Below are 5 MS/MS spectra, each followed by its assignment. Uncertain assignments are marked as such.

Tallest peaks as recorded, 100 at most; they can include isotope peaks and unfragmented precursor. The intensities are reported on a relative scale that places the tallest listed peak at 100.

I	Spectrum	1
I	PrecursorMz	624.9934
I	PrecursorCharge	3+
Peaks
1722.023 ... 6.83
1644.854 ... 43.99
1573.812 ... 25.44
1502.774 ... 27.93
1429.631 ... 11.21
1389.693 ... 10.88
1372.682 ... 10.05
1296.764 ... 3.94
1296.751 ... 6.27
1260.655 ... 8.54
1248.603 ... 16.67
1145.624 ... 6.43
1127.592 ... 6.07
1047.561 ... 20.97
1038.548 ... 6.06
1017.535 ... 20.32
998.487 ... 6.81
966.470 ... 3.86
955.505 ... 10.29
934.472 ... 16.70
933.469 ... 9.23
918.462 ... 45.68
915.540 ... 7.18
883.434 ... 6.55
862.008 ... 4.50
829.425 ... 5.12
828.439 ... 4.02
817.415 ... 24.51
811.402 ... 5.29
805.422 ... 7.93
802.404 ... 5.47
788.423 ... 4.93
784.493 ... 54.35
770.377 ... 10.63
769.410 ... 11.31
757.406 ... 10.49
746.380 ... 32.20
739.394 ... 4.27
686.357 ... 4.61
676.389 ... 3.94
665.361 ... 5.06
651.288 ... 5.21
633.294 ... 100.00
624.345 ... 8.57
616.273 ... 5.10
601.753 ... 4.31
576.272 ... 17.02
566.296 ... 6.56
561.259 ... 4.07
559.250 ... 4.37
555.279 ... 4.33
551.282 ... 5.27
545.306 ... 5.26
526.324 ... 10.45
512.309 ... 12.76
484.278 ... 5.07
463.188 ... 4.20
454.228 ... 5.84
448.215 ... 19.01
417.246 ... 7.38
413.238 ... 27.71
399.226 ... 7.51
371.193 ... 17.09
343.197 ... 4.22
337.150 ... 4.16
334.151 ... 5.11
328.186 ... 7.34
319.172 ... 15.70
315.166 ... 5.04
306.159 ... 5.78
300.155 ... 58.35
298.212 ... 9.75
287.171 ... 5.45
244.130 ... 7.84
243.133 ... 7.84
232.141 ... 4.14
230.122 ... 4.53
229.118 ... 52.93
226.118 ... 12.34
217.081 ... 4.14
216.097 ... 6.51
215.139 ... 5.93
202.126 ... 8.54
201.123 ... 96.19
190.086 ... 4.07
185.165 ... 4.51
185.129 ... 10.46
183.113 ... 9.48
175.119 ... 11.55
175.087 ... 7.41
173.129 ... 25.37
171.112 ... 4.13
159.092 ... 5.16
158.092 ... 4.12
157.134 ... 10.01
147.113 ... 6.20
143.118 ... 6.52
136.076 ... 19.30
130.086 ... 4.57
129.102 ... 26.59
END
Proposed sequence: IADLSEKLEQAESQVGR (confidence 55%)
Assignments: a2 = 157.13; y1-NH3 = 158.09; y1 = 175.12; b2 = 185.13; y2 = 232.14; b3 = 300.16; b4 = 413.24; b7-H2O = 739.39; y7 = 746.38; b7 = 757.41; b10 = 1127.59; y14 = 1573.81

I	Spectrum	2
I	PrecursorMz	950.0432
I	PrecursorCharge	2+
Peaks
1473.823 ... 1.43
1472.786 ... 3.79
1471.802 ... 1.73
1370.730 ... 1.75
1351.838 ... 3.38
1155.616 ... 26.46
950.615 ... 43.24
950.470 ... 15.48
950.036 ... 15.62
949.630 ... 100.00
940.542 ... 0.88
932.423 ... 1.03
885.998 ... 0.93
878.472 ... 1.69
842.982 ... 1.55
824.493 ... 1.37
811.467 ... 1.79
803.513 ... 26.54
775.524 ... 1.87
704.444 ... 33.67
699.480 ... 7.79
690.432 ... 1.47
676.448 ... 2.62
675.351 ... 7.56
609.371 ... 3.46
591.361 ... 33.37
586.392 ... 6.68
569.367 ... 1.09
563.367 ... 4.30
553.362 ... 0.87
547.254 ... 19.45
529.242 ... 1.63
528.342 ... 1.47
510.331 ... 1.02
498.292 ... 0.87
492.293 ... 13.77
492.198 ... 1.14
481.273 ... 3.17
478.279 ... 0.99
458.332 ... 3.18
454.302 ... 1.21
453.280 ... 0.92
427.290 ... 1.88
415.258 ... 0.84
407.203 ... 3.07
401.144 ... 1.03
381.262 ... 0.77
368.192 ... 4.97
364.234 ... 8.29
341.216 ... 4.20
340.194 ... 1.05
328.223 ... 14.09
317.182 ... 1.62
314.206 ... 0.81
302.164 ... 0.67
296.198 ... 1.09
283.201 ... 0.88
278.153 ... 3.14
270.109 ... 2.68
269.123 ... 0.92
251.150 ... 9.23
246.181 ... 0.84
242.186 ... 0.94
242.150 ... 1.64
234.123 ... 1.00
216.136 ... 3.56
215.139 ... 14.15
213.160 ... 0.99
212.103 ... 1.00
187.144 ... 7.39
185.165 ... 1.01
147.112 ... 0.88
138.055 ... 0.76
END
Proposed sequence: TLLVTSKPGNVIKPGDMK with an M+1 precursor (confidence 99%)
Assignments: y1 = 147.11; a2 = 187.14; b2 = 215.14; int(PGN) = 269.12; int(PGD) = 270.11; y2 = 278.15; int(LVT-H2O) = 296.20; int(LVT) = 314.21; int(TSK) = 317.18; b3 = 328.22; int(PGNV) = 368.19; b4 = 427.29; int(PGNVI) = 481.27; b5-H2O = 510.33; b5 = 528.34; y5-H2O = 529.24; y5 = 547.25; int(PGNVIK) = 609.37; y6 = 675.35; precursor-H2O++ = 940.54; y11 = 1155.62; b13 = 1351.84; y13 = 1370.73; y14 = 1471.80

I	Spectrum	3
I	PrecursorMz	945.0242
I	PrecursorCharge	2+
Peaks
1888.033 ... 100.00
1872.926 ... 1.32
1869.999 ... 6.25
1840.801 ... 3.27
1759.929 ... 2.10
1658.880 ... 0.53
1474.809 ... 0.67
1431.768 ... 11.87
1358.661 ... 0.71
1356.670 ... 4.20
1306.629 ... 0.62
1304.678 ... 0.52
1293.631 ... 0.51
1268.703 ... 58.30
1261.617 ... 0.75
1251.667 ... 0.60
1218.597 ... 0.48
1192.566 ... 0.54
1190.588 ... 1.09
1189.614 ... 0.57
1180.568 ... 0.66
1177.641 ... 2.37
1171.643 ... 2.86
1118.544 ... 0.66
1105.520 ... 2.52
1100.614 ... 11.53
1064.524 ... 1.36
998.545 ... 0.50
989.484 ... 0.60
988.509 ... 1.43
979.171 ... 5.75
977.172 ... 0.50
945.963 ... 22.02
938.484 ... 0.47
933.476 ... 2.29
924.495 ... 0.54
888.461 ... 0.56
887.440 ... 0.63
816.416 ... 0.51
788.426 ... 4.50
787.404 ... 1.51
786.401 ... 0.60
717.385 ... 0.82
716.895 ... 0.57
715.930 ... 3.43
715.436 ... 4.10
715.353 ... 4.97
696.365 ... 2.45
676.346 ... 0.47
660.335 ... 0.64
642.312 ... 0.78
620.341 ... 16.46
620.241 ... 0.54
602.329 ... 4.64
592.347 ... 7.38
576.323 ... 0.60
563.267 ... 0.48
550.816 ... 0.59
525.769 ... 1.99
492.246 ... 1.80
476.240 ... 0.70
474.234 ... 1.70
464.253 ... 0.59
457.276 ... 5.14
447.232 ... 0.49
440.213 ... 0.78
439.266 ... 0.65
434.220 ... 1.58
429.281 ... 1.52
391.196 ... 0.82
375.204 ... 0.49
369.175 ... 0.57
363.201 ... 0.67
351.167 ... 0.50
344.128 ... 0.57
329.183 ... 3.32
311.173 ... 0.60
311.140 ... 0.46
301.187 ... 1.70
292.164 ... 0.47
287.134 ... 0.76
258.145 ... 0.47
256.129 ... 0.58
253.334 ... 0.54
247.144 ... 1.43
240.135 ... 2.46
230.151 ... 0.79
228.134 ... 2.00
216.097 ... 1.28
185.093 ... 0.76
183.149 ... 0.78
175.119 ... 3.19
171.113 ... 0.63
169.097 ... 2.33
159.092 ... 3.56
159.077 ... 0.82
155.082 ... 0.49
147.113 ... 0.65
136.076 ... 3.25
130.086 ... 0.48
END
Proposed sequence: KTGGLYPAPLTIIEC[+57.0215]VR with an M+1 precursor (confidence 90%)
Assignments: imm Y = 136.08; int(TG) = 159.08; int(PA) = 169.10; int(GL) = 171.11; y1 = 175.12; int(TGG) = 216.10; int(GGL) = 228.13; b2 = 230.15; int(TGGL) = 329.18; int(GGLY) = 391.20; a5 = 429.28; y3 = 434.22; b5-H2O = 439.27; b5 = 457.28; y9++ = 550.82; y4 = 563.27; a6 = 592.35; b6-H2O = 602.33; b6 = 620.34; y5 = 676.35; b7 = 717.39; b8 = 788.43; y9 = 1100.61; y10 = 1171.64; y11-NH3 = 1251.67; y11 = 1268.70; y12 = 1431.77; y15 = 1658.88; y16 = 1759.93; precursor = 1888.03

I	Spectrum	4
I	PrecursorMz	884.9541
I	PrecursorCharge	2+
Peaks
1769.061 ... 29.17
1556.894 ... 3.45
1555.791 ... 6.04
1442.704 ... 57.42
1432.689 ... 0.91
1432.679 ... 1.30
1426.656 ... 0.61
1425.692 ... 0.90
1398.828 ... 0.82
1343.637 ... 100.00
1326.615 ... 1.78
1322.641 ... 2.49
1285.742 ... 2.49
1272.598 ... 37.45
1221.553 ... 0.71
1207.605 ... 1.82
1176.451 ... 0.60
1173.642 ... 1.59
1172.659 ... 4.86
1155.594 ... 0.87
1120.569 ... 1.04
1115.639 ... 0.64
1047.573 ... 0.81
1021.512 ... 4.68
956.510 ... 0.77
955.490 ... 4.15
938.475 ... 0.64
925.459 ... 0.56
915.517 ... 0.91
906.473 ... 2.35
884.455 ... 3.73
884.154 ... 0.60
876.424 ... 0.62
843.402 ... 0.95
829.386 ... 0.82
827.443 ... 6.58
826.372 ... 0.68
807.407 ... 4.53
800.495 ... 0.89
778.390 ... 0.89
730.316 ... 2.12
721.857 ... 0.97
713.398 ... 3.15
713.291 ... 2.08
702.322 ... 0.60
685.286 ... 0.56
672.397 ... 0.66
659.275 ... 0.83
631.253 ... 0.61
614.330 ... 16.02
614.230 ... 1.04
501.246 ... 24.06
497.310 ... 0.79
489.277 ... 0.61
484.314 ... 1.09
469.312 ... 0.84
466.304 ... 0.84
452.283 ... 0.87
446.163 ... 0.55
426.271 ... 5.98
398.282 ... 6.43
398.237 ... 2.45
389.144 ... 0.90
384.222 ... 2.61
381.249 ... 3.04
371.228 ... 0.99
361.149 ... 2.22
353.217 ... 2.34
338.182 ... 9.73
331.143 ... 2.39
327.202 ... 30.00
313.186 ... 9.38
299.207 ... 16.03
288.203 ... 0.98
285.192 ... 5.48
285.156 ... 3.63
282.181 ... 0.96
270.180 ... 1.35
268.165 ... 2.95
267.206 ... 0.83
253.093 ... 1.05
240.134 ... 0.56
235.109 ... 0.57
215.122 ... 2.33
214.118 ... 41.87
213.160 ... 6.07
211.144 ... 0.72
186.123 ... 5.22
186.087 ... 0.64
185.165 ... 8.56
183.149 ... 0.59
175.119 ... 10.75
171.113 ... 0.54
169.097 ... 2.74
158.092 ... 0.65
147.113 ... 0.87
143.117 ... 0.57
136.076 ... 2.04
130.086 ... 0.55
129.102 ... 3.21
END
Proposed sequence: GGVIVAN[-17.0265]GYQNVIYYR (confidence 70%)
Assignments: imm Y = 136.08; int(VA-CO) = 143.12; y1-NH3 = 158.09; int(VA) = 171.11; y1 = 175.12; int(VI-CO) = 185.17; a3 = 186.12; int(VI) = 213.16; b3 = 214.12; b3 13C = 215.12; int(GVI) = 270.18; a4 = 299.21; b4 = 327.20; y2 = 338.18; int(AN[-17.0265]GY) = 389.14; b5 = 426.27; a6 = 469.31; b6 = 497.31; y3 = 501.25; y4 = 614.33; y5 = 713.40; y12++ = 721.86; y6 = 827.44; y7-NH3 = 938.48; y7 = 955.49; y10 = 1272.60; y11-NH3 = 1326.62; y11 = 1343.64; y12 = 1442.70; y13 = 1555.79

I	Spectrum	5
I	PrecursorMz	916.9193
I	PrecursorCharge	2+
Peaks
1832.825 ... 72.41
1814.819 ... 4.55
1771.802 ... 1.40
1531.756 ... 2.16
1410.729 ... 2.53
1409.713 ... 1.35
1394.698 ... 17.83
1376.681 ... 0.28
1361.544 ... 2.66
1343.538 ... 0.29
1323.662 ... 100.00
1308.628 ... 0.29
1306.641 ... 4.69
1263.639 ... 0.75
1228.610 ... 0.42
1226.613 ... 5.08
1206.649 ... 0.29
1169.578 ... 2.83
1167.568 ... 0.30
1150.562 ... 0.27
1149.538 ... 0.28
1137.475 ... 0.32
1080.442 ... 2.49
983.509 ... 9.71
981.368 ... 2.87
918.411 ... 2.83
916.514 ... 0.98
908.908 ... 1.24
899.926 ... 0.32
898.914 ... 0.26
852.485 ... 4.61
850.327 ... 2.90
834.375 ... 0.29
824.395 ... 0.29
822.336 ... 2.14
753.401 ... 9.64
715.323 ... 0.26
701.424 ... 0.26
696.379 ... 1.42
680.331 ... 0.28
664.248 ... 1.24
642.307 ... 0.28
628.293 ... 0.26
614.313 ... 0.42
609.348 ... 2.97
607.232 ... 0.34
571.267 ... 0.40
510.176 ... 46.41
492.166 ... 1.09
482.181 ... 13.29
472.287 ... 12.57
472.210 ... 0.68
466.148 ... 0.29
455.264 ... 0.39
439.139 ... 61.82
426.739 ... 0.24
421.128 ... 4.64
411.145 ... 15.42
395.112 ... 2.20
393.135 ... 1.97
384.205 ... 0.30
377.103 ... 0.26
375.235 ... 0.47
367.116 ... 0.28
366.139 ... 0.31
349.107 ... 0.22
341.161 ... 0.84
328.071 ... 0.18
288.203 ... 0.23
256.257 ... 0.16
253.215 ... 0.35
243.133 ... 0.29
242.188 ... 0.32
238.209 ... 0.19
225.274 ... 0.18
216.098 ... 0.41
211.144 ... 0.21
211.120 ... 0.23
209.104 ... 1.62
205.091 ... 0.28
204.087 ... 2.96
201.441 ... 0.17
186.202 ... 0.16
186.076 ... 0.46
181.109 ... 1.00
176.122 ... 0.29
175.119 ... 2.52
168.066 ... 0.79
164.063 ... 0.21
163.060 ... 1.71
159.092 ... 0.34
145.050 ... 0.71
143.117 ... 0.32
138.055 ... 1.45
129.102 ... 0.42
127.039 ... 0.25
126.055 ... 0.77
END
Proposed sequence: C[+39.9949]GTHAPGWMVGSHPSLR (confidence 70%)
Assignments: imm W = 159.09; y1 = 175.12; y1 13C = 176.12; int(HA-CO) = 181.11; int(HA) = 209.10; y2 = 288.20; int(PGW) = 341.16; y3 = 375.24; a4 = 411.15; b4-H2O = 421.13; y8++ = 426.74; b4 = 439.14; y4-NH3 = 455.26; y4 = 472.29; b9-H2O++ = 482.18; b5-H2O = 492.17; b5 = 510.18; int(PGWMV) = 571.27; b6 = 607.23; y5 = 609.35; int(PGWMVG) = 628.29; b7 = 664.25; y6 = 696.38; y7 = 753.40; a8 = 822.34; b8 = 850.33; b9 = 981.37; y9 = 983.51; b10 = 1080.44; b11 = 1137.48; y10 = 1169.58; y11 = 1226.61; y12-NH3 = 1306.64; y12 = 1323.66; b13-H2O = 1343.54; b13 = 1361.54; y13-H2O = 1376.68; y13 = 1394.70; y14 = 1531.76; precursor = 1832.83

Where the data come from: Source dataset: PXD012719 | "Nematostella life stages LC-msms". The sample is from Nematostella vectensis. The proteins underwent trypsin digestion. Run on Q Exactive. Charge deconvolution was applied to those fragments whose charge was readable.